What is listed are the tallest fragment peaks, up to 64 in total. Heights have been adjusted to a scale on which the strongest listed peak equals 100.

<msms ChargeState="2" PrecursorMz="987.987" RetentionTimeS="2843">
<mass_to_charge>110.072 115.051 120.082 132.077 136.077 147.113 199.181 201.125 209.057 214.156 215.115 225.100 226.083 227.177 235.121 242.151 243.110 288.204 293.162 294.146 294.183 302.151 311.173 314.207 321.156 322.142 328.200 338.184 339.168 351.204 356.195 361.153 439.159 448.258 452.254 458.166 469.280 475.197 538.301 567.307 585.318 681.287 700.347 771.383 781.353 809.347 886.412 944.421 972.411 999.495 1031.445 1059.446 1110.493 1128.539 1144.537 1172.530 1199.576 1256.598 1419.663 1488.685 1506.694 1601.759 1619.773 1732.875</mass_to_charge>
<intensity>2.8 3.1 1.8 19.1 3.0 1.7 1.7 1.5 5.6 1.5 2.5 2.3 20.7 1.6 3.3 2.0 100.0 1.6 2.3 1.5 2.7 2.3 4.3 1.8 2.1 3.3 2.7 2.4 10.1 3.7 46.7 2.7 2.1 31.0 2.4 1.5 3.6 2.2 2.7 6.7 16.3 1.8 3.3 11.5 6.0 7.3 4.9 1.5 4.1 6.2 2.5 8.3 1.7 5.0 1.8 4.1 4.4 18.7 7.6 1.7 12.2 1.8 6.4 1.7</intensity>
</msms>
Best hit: NQILSYGAELDADHPGFK [confident]
Modifications: none
Calculated monoisotopic mass: 1973.9483 Da
Cleavages seen: 16 of 17
Organism: Homo sapiens
What each peak is: 110.072 -> imm. H, 120.082 -> imm. F, 136.077 -> imm. Y, 147.113 -> y1, 199.181 -> internal IL-CO, 201.125 -> internal LS, 214.156 -> internal QI-CO, 215.115 -> a2, 225.100 -> b2-H2O, 226.083 -> b2-NH3, 227.177 -> internal IL, 235.121 -> internal HP, 242.151 -> internal QI, 243.110 -> b2, 294.183 -> y2, 302.151 -> internal PGF, 314.207 -> internal ILS, 328.200 -> a3, 338.184 -> b3-H2O, 339.168 -> b3-NH3, 351.204 -> y3, 356.195 -> b3, 439.159 -> internal DADH, 448.258 -> y4, 452.254 -> b4-NH3, 469.280 -> b4, 538.301 -> b5-H2O, 585.318 -> y5, 700.347 -> y6, 771.383 -> y7, 886.412 -> y8, 999.495 -> y9, 1128.539 -> y10, 1199.576 -> y11, 1256.598 -> y12, 1419.663 -> y13, 1488.685 -> y14-H2O, 1506.694 -> y14, 1601.759 -> y15-H2O, 1619.773 -> y15, 1732.875 -> y16

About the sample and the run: The sample originates from Homo sapiens. The sample: clinical group: histologically normal; time: adult; material: liver; extract: basic reversed-phase peptide fractionation; method: basic reversed-phase fractionation, LTQ Orbitrap Velos; fraction: 04. The technique used to fragment the peptides was HCD.